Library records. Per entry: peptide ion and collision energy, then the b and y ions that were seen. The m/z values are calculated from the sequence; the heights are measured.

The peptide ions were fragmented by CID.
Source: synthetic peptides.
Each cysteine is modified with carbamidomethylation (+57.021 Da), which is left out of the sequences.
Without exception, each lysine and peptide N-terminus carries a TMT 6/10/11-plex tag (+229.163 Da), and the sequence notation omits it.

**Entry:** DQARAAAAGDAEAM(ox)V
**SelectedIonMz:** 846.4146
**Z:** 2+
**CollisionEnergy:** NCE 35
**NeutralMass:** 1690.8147
mz  Relative  assignment
345.197  45  b1
473.256  85  b2
536.238  10  y5
544.293  50  b3
578.799  100  b10^2
610.290  5  y13^2
614.318  40  b11^2
678.839  60  b12^2
700.394  15  b4
714.357  50  b13^2
771.431  20  b5
779.324  20  y8
787.875  80  b14^2
913.505  10  b7
984.542  10  b8
1156.591  20  b10
1347.632  20  y14
1356.671  5  b12

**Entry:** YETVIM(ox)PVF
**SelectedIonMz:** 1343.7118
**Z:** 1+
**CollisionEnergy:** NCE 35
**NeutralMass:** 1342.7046
mz  Relative  assignment
393.234  1  b1
522.276  9  b2
623.324  17  b3
721.395  1  y6
722.392  41  b4
835.476  78  b5
951.486  1  y8
982.512  100  b6
1079.564  3  b7
1178.633  47  b8

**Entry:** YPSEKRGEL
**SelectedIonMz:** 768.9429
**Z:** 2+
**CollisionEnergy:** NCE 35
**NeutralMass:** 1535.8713
mz  Relative  assignment
393.234  49  b1
416.266  8  y5^2
474.267  2  y4
490.286  1  b2
532.313  2  b5^2
572.830  38  y8^2
577.318  3  b3
610.364  14  b6^2
638.874  6  b7^2
703.396  46  b8^2
706.361  35  b4
831.525  47  y5
960.568  2  y6
1047.600  4  y7
1063.619  2  b5
1144.652  100  y8

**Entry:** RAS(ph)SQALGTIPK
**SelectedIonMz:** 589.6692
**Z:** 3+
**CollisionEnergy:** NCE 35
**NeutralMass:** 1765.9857
mz  Relative  assignment
237.168  1  y2^2
376.276  8  y1
386.271  1  b1
420.202  9  b5^2
455.721  20  b6^2
473.328  100  y2
512.263  23  b7^2
540.774  12  b8^2
572.350  1  y9^2
647.840  37  b10^2
687.460  5  y4
691.368  1  y11^2
711.339  1  b4
744.482  15  y5
839.397  3  b5
857.566  5  y6
910.435  2  b6
928.603  2  y7

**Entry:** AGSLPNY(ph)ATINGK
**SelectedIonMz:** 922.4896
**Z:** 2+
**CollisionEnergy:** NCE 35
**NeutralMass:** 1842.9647
mz  Relative  assignment
301.207  8  b1
358.229  12  b2
376.276  9  y1
416.758  1  y6^2
433.297  19  y2
445.261  41  b3
547.340  29  y3
558.345  65  b4
643.821  5  y9^2
655.398  1  b5
660.424  11  y4
700.363  1  y10^2
743.879  3  y11^2
761.472  13  y5
769.441  6  b6
772.390  1  y12^2
832.509  11  y6
1012.470  5  b7
1075.539  6  y7
1083.507  7  b8
1184.555  3  b9
1189.582  13  y8
1286.634  100  y9
1297.639  7  b10
1399.718  12  y10
1411.682  8  b11
1468.703  8  b12
1486.750  6  y11
1543.772  8  y12

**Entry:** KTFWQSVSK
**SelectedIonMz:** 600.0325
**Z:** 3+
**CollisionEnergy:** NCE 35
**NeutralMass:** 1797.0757
mz  Relative  assignment
294.218  5  b1^2
344.742  16  b2^2
376.276  19  y1
418.276  50  b3^2
463.308  82  y2
511.315  45  b4^2
555.811  3  y7^2
562.376  45  y3
575.345  100  b5^2
587.428  9  b1
618.861  77  b6^2
649.408  87  y4
668.395  32  b7^2
688.476  2  b2
711.911  16  b8^2
777.467  26  y5
835.544  11  b3
963.546  18  y6
1021.624  9  b4
1110.615  2  y7
1149.682  2  b5
1211.662  3  y8
1236.714  1  b6
1335.782  2  b7

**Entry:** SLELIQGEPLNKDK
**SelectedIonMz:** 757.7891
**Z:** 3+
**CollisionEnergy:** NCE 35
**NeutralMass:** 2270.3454
mz  Relative  assignment
317.202  6  b1
376.276  27  y1
424.784  3  y3^2
430.286  6  b2
481.805  5  y4^2
491.303  5  y2
538.347  1  y5^2
559.329  24  b3
586.874  100  y6^2
651.395  3  y7^2
672.413  28  b4
679.906  20  y8^2
743.935  9  y9^2
785.497  27  b5
800.477  13  y10^2
848.561  5  y3
857.019  20  y11^2
891.032  8  b12^2
913.556  16  b6
921.540  11  y12^2
948.546  56  b13^2
962.604  6  y4
970.577  8  b7
978.083  9  y13^2
1075.688  2  y5
1099.620  31  b8
1172.740  13  y6
1196.672  1  b9
1309.756  1  b10
1358.804  4  y8
1423.799  1  b11

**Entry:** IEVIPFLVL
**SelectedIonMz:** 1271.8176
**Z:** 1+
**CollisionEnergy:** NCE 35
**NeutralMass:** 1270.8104
mz  Relative  assignment
472.297  31  b2
571.365  55  b3
588.376  3  y5
684.449  100  b4
701.460  3  y6
781.502  3  b5
928.570  29  b6
929.571  1  y8
1041.655  41  b7
1140.723  71  b8